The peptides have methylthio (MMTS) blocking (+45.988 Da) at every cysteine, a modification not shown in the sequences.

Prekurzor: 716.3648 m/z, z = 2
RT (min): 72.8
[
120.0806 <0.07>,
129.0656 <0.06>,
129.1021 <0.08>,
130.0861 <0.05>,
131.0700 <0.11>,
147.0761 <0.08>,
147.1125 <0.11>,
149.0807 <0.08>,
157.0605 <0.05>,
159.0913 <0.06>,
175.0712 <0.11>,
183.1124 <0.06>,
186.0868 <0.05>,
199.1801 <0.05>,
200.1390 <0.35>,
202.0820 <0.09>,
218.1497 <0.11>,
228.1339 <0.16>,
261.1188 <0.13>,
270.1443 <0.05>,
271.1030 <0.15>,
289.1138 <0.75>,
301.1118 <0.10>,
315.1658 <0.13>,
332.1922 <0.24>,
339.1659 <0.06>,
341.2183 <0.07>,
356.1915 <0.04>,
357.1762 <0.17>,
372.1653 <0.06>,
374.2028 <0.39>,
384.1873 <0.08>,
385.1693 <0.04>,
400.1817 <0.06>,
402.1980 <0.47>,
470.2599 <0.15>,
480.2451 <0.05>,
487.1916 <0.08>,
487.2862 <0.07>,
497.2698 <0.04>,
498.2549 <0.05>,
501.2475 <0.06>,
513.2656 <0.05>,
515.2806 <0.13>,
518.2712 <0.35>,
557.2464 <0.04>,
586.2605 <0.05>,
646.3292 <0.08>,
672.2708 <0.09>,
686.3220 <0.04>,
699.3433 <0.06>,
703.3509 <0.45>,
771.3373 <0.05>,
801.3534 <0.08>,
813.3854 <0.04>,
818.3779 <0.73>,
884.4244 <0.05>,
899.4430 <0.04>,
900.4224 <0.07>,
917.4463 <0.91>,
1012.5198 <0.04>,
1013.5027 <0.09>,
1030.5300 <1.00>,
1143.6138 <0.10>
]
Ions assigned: 1030.5300 is y9 | 917.4463 is y8 | 289.1138 is b3 | 818.3779 is y7 | 402.1980 is b4 | 703.3509 is y6 | 374.2028 is a4 | 200.1390 is y2-H2O | 518.2712 is y4 | 332.1922 is y3 | 228.1339 is int(NI) | 271.1030 is b3-H2O | 261.1188 is a3 | 515.2806 is b5 | 315.1658 is y3-NH3 | 218.1497 is y2 | 175.0712 is b2 | 147.1125 is y1 | 1143.6138 is y10 | 301.1118 is int(DGQ) | 1013.5027 is y9-NH3 | 202.0820 is int(SN) | 801.3534 is y7-NH3 | 384.1873 is b4-H2O | 147.0761 is a2 | 646.3292 is y5 | 129.1021 is y1-H2O | 487.1916 is int(DGQW) | 487.2862 is a5 | 341.2183 is int(NIL) | 900.4224 is y8-NH3 | 400.1817 is int(VDGQ) | 372.1653 is int(GQW) | 501.2475 is y4-NH3 | 159.0913 is imm(W) | 157.0605 is b2-H2O | 130.0861 is y1-NH3 | 498.2549 is b5-NH3 | 186.0868 is int(GQ) | 1012.5198 is y9-H2O | 686.3220 is y6-NH3 | 497.2698 is b5-H2O | 385.1693 is b4-NH3 | 899.4430 is y8-H2O
Candidates, best first:
  SSNILVDGQWNAK (confidence 0.99)
Modifications: none
Neutral mass: 1430.715 Da
Order not fixed by the main ion series: none

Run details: The sample comes from Marchantia polymorpha. Proteolysis was carried out with trypsin. Setup: Orbitrap Exploris 480, HCD.